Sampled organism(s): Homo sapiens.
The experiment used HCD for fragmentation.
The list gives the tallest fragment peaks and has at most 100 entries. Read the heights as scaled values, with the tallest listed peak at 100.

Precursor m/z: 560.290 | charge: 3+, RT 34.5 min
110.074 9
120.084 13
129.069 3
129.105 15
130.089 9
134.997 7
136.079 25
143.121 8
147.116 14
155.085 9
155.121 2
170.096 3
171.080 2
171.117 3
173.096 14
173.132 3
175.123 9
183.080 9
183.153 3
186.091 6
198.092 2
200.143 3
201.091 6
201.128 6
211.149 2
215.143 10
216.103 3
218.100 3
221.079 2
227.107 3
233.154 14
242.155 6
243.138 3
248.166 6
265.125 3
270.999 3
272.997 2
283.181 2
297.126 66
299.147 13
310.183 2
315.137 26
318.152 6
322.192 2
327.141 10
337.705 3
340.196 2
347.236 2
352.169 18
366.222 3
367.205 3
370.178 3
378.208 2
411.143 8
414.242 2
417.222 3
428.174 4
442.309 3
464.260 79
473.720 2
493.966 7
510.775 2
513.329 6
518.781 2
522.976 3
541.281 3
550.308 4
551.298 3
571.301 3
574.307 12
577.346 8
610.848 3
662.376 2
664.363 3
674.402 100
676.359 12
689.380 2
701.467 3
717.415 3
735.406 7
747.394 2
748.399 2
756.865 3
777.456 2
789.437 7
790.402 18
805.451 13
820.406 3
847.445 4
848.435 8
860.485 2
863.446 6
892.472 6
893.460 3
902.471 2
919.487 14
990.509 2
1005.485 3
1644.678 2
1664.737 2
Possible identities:
1) (ac)-ELFKEANMPLPGYK (0.90)
Modifications: acetylation on the N-terminus
Formula: C78H119N17O22S
Monoisotopic mass: 1677.8436 Da
Bonds covered: 4 of 13
Protein match: Plastin-3 (PLS3, P13797)
Protein's organism: Homo sapiens
Fragment annotation: 120.084 = immonium F, 367.205 = y3, 919.487 = y8, 990.509 = y9, 1005.485 = b8